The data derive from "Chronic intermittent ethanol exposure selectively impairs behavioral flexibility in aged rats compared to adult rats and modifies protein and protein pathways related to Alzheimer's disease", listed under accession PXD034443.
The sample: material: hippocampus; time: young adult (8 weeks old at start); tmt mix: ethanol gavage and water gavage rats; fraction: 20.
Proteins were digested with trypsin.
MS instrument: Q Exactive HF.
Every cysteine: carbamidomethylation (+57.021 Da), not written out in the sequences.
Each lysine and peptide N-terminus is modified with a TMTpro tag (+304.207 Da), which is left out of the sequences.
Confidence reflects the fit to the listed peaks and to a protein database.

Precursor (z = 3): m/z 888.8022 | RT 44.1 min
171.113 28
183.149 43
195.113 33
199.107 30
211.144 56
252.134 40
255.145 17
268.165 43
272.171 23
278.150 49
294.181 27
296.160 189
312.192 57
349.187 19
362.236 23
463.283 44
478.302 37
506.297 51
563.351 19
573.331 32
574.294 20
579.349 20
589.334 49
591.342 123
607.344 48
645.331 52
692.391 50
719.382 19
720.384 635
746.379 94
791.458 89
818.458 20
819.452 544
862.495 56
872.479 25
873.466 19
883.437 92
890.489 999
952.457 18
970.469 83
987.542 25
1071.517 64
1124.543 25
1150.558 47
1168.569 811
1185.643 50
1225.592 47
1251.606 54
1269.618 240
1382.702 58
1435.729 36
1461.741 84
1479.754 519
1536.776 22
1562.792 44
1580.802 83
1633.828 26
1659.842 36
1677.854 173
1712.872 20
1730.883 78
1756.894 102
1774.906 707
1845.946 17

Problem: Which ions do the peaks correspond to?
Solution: 272.171 y2, 574.294 y5, 645.331 y6, 746.379 y7, 883.437 y8, 970.469 y9, 1071.517 y10, 1168.569 y11, 1269.618 y12, 1382.702 y13, 1479.754 y14, 1580.802 y15, 1677.854 y16, 1774.906 y17, 1845.946 y18, 362.236 b1, 463.283 b2, 591.342 b3, 720.384 b4, 819.452 b5, 890.489 b6, 987.542 b7, 1185.643 b9, 255.145 y2-NH3, 952.457 y9-H2O, 1150.558 y11-H2O, 1251.606 y12-H2O, 1461.741 y14-H2O, 1562.792 y15-H2O, 1659.842 y16-H2O, 1756.894 y17-H2O, 573.331 b3-H2O, 872.479 b6-H2O, 873.466 b6-NH3, 563.351 a3, 692.391 a4, 791.458 a5, 862.495 a6, 171.113 internal VA, 183.149 internal PL-CO, 195.113 internal PP, 199.107 internal PT, 211.144 internal PL, 268.165 internal VAP, 278.150 internal PPT-H2O, 294.181 internal TPL-H2O, 296.160 internal PPT, 312.192 internal TPL, 506.297 internal PPTPL, 607.344 internal PPTPLT

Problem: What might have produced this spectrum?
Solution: GTQEVAPPTPLTPTSHTANTSPR
Est. probability: 99%